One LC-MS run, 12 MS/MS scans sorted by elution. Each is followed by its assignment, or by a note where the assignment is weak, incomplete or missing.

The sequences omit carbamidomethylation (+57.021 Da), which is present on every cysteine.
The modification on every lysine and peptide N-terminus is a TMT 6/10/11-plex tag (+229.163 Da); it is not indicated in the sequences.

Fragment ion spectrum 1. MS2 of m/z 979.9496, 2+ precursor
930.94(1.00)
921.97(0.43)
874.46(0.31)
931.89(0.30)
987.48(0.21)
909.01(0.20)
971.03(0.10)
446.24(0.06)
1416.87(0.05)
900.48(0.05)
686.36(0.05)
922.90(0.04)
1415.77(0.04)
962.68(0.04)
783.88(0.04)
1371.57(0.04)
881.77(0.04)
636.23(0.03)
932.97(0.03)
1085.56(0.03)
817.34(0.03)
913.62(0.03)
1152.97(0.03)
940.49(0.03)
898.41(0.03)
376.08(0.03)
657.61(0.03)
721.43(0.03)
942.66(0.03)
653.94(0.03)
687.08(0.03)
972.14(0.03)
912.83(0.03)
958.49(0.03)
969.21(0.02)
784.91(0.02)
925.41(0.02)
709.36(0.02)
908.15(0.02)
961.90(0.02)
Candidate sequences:
#1 ESPGGCTS(+79.97)PGSQEK (toss-up, 50%)
#2 ESPGGCT(+79.97)SPGSQEK (toss-up, 40%)
Matched peaks (first sequence): 446.24 [b2], 817.34 [b6], 874.46 [y6], 900.48 [b7-H2O], 930.94 [p-H3PO4++], 971.03 [p-H2O++], 987.48 [b8-H3PO4], 1085.56 [b8], 1415.77 [y12-H3PO4]

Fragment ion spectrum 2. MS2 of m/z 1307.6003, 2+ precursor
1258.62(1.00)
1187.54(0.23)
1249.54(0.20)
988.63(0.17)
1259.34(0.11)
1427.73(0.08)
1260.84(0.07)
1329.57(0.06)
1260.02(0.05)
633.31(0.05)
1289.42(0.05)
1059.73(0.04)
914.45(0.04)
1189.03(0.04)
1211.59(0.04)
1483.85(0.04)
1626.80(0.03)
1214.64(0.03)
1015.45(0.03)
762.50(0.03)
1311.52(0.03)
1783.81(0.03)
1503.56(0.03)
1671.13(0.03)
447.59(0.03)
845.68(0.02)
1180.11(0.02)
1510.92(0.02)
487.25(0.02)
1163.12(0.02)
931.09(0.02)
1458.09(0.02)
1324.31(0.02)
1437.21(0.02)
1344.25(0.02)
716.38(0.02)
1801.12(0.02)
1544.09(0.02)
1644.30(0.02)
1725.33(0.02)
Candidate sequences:
#1 AGEASAES(+79.97)TGAADGAAPEEGEAK (likely, 75%)
#2 AGEASAEST(+79.97)GAADGAAPEEGEAK (long shot, 20%)
Matched peaks (first sequence): 447.59 [y2], 487.25 [b3], 633.31 [y4], 762.50 [y5], 845.68 [b7], 914.45 [b8-H3PO4], 988.63 [y7], 1015.45 [b9-H3PO4], 1059.73 [y8], 1187.54 [y10], 1214.64 [b12-H3PO4], 1258.62 [p-H3PO4++], 1329.57 [b13-H3PO4], 1427.73 [b13], 1483.85 [y14-H2O], 1626.80 [b16], 1801.12 [y17-H3PO4]

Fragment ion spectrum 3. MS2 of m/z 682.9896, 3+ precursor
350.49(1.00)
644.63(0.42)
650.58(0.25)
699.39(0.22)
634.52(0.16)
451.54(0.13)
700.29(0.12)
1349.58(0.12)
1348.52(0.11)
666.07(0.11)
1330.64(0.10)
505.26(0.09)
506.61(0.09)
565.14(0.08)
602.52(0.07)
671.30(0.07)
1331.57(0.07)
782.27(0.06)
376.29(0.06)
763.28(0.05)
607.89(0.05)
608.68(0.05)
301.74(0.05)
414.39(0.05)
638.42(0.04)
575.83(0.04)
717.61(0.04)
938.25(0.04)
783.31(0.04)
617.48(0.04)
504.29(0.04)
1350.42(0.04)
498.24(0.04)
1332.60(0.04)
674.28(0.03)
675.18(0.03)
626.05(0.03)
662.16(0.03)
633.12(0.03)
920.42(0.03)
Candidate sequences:
#1 GTS(+79.97)QVSS(+79.97)PSQPPEK (toss-up, 50%)
#2 GT(+79.97)SQVSS(+79.97)PSQPPEK (long shot, 25%)
#3 GTS(+79.97)QVS(+79.97)SPSQPPEK (long shot, 10%)
#4 GT(+79.97)SQVS(+79.97)SPSQPPEK (long shot, 5%)
Matched peaks (first sequence): 301.74 [y3++], 350.49 [y4++], 376.29 [y1], 414.39 [y5++], 505.26 [y2], 506.61 [y7++], 626.05 [b10-H3PO4++], 650.58 [p-H3PO4+++], 699.39 [y4], 700.29 [y4 isotope], 782.27 [b5], 1348.52 [b10], 1349.58 [b10 isotope]

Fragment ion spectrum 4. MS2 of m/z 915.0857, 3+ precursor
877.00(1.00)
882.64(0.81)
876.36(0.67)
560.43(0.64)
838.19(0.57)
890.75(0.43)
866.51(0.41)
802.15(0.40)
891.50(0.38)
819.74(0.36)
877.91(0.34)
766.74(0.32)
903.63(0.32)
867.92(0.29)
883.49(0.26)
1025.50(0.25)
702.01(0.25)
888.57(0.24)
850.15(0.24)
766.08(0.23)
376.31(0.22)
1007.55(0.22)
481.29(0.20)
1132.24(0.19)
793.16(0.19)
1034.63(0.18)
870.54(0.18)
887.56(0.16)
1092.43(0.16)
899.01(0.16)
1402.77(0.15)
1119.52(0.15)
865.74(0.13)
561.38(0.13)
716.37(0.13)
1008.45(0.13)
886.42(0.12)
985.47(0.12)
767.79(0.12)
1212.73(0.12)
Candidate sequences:
#1 NHPGSDTS(+79.97)PEAEASS(+79.97)GGGGVALK (toss-up, 45%)
#2 NHPGSDTS(+79.97)PEAEAS(+79.97)SGGGGVALK (long shot, 20%)
#3 NHPGS(+79.97)DTSPEAEASS(+79.97)GGGGVALK (long shot, 10%)
#4 NHPGSDT(+79.97)SPEAEASS(+79.97)GGGGVALK (long shot, 5%)
Matched peaks (first sequence): 376.31 [y1], 481.29 [b2], 560.43 [y3], 561.38 [y3 isotope], 702.01 [b11++], 716.37 [y5], 766.74 [b12++], 802.15 [b13++], 819.74 [y15++], 870.54 [y8-NH3], 882.64 [p-H3PO4+++], 887.56 [y8], 903.63 [y16++], 1007.55 [b8-H3PO4], 1008.45 [b8-H3PO4 isotope], 1034.63 [y20-H3PO4++ or b19-NH3++], 1092.43 [b20++], 1132.24 [y21++], 1212.73 [y11], 1402.77 [b11]

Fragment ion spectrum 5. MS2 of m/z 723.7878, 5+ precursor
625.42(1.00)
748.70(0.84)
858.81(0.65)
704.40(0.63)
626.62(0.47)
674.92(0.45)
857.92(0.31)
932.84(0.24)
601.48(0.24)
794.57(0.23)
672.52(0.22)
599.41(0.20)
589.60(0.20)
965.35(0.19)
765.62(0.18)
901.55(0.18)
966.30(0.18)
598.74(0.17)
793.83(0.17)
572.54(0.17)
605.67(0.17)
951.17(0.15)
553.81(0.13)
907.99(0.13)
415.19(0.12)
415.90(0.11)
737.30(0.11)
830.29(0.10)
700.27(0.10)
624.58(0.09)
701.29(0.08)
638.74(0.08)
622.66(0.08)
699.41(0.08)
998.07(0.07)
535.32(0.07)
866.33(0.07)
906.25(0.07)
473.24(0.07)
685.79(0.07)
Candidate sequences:
#1 GGAPLPPSGS(+79.97)KDQAVGAGGEFGGHDKPK (toss-up, 60%)
#2 GGAPLPPS(+79.97)GSKDQAVGAGGEFGGHDKPK (toss-up, 40%)
Matched peaks (first sequence): 415.19 [b3], 415.90 [y3++], 605.67 [y14+++], 625.42 [b5], 672.52 [y8++], 704.40 [p-H3PO4^5], 765.62 [y10++], 857.92 [y13++], 866.33 [b13++], 901.55 [b14++], 907.99 [y14++], 951.17 [b15++], 998.07 [y16-H2O++]

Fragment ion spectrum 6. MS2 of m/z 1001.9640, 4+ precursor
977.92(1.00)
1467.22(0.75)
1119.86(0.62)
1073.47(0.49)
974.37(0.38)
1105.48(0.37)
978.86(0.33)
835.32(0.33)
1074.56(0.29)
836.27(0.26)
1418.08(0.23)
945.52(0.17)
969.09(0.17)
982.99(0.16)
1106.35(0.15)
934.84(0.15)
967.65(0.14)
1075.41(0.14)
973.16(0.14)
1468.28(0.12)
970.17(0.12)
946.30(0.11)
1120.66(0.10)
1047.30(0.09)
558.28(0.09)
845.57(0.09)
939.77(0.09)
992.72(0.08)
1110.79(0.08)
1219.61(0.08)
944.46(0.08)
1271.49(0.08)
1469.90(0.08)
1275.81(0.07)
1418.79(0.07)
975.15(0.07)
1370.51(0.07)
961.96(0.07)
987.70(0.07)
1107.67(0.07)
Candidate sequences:
#1 AGAEASEEVPQTSLSSARPGT(+79.97)PSDHQPQEATQFER (long shot, 35%)
#2 AGAEASEEVPQTS(+79.97)LSSARPGTPSDHQPQEATQFER (long shot, 15%)
#3 AGAEASEEVPQTSLS(+79.97)SARPGTPSDHQPQEATQFER (long shot, 15%)
#4 AGAEASEEVPQTSLSS(+79.97)ARPGTPSDHQPQEATQFER (long shot, 10%)
Matched peaks (first sequence): 558.28 [b4], 835.32 [y14++], 845.57 [b7], 967.65 [b26+++], 974.37 [b8], 977.92 [p-H3PO4++++], 1073.47 [b9], 1074.56 [b9 isotope], 1105.48 [y9], 1106.35 [y9 isotope], 1107.67 [y19-H2O++], 1119.86 [b21-H3PO4++], 1370.51 [y11], 1418.08 [y25++]

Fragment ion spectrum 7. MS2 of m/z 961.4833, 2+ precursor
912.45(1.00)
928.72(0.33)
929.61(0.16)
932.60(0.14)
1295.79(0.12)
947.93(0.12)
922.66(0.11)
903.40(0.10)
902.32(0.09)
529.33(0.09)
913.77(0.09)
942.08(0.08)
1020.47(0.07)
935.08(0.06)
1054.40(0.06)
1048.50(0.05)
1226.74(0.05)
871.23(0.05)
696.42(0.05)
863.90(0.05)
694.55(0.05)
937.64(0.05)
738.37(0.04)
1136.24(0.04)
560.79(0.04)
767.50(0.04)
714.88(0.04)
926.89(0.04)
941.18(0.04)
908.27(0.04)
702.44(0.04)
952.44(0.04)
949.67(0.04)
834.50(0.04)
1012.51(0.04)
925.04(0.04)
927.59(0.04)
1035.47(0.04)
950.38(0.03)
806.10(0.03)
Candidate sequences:
#1 QSQESLPGAVS(+79.97)PLSGR (very likely, 90%)
Matched peaks: 529.33 [y5], 696.42 [y6], 702.44 [b4], 902.32 [b6], 912.45 [p-H3PO4++], 922.66 [y10-H3PO4], 1020.47 [y10], 1035.47 [y11-H3PO4], 1226.74 [b10], 1295.79 [b11-H3PO4]

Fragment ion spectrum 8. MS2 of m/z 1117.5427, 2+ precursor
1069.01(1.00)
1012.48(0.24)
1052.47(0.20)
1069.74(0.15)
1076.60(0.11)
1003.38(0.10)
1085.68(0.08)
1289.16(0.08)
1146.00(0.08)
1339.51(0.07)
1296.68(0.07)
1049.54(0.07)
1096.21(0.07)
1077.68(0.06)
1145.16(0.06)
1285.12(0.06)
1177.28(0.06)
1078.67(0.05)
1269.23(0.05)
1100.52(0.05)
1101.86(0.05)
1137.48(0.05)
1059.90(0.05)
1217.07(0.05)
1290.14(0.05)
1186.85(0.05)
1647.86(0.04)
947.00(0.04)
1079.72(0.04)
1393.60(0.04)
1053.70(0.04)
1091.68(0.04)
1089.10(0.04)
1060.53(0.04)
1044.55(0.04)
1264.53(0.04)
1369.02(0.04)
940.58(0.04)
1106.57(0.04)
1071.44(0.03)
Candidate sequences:
#1 SGQAS(+79.97)PSRPESPRPPFDL (long shot, 30%)
#2 SGQASPSRPES(+79.97)PRPPFDL (long shot, 15%)
#3 SGQASPS(+79.97)RPESPRPPFDL (long shot, 10%)
#4 S(+79.97)GQASPSRPESPRPPFDL (long shot, 5%)
Matched peaks (first sequence): 1003.38 [b17-H3PO4++], 1052.47 [a8], 1069.01 [p-H3PO4++], 1137.48 [y10-NH3], 1393.60 [b11]

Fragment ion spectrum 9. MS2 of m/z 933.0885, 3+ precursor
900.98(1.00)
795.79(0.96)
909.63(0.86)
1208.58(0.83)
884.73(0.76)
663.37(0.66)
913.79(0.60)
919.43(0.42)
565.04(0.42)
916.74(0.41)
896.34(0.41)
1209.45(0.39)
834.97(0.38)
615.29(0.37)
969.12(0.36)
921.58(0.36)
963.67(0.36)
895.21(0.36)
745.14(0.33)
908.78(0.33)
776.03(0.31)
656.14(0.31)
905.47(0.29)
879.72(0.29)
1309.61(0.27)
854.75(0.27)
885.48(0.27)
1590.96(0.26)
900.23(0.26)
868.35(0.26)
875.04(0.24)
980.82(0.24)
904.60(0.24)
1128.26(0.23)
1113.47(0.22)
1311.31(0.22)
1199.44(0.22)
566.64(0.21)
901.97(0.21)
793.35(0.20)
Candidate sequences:
#1 SGTSTPTTPGSTAITPGT(+79.97)PPSYSS(+79.97)R (long shot, 10%)
#2 SGTSTPTTPGSTAITPGT(+79.97)PPS(+79.97)YSSR (long shot, 10%)
#3 SGTSTPTTPGSTAITPGT(+79.97)PPSYS(+79.97)SR (long shot, 10%)
#4 SGTSTPTT(+79.97)PGSTAITPGT(+79.97)PPSYSSR (long shot, 10%)
Matched peaks (first sequence): 663.37 [b5], 745.14 [b14++], 795.79 [b15++], 834.97 [b16-H2O++], 969.12 [y18++], 1113.47 [y22-H3PO4++], 1208.58 [y10], 1209.45 [y10 isotope], 1309.61 [y11]

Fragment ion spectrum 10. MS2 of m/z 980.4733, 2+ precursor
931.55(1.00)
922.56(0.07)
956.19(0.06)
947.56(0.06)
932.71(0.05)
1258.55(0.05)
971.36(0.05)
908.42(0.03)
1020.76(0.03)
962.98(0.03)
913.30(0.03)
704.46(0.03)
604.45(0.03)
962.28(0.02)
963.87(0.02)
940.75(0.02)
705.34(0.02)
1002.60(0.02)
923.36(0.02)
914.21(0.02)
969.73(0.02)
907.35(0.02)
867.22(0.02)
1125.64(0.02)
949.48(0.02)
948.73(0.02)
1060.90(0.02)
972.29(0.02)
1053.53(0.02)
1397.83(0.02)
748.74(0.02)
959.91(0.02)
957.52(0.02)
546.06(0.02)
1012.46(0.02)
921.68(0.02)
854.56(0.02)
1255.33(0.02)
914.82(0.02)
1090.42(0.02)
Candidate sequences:
#1 EQLMNS(+79.97)SLGSGTASLR (toss-up, 45%)
#2 EQLMNSS(+79.97)LGSGTASLR (long shot, 10%)
#3 EQLMNSSLGS(+79.97)GTASLR (long shot, 5%)
Matched peaks (first sequence): 604.45 [y6], 931.55 [p-H3PO4++], 1258.55 [b10-H3PO4]

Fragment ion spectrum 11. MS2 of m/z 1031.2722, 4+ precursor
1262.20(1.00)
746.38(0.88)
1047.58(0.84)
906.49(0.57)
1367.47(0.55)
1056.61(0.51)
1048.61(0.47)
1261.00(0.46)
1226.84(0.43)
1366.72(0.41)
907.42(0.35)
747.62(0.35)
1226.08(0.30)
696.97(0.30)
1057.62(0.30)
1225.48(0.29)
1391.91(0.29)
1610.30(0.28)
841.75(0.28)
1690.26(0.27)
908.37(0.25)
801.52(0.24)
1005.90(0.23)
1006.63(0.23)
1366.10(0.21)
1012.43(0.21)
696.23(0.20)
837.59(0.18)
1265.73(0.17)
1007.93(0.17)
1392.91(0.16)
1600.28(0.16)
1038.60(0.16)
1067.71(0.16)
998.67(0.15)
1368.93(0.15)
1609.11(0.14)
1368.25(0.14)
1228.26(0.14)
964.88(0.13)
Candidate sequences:
#1 SPSVS(+79.97)PDRGSTPTSPYSVPQIAPLPSSTLCPICK (long shot, 15%)
#2 SPSVSPDRGSTPTS(+79.97)PYSVPQIAPLPSSTLCPICK (long shot, 10%)
#3 SPSVSPDRGSTPTSPY(+79.97)SVPQIAPLPSSTLCPICK (long shot, 10%)
#4 S(+79.97)PSVSPDRGSTPTSPYSVPQIAPLPSSTLCPICK (long shot, 5%)
Matched peaks (first sequence): 746.38 [y4], 801.52 [y12++], 906.49 [y5], 907.42 [y5 isotope], 1007.93 [b18-H3PO4++], 1047.58 [b18-H2O++], 1056.61 [b18++], 1226.08 [b21++], 1261.00 [b22++ or b23-H3PO4++], 1366.10 [b24++ or b25-H3PO4++], 1391.91 [y10], 1392.91 [y10 isotope], 1600.28 [b29-NH3++ or b29-H2O++], 1609.11 [b29++]

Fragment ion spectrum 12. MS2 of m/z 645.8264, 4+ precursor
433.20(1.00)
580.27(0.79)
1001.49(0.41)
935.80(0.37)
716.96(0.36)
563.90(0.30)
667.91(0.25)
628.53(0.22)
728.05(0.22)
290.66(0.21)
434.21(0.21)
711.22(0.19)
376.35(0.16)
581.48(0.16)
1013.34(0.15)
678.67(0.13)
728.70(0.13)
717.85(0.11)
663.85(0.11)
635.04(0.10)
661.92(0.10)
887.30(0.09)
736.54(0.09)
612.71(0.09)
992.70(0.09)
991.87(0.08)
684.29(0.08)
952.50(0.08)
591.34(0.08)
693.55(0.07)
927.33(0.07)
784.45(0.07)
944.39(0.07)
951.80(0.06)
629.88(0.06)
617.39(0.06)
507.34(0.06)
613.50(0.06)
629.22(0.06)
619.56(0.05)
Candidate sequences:
#1 ATLS(+79.97)DSEIETNSATSAIFGK (toss-up, 40%)
#2 ATLSDS(+79.97)EIETNSATSAIFGK (long shot, 25%)
#3 AT(+79.97)LSDSEIETNSATSAIFGK (long shot, 20%)
Matched peaks (first sequence): 290.66 [y3++], 376.35 [y1], 433.20 [y2], 434.21 [y2 isotope], 563.90 [b8++], 580.27 [y3], 612.71 [y10++], 629.88 [b10-H3PO4++], 663.85 [y11++], 678.67 [b10++], 693.55 [y4], 728.05 [y12++], 784.45 [y13++], 944.39 [b16++], 951.80 [b17-H3PO4++], 952.50 [y7], 991.87 [b17-H2O++], 1013.34 [b7]

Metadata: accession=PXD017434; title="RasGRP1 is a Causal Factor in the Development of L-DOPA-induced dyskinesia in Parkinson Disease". The sample derives from Mus musculus. Conditions of this sample: material: striatum; treatment: L-DOPA; extract: phosphopeptide enrichment (Fe-NTA). Protein digestion was performed with trypsin. Fragmentation was carried out by CID, with Orbitrap Fusion as the instrument. Fragment masses are of low resolution, good to about 0.5 m/z.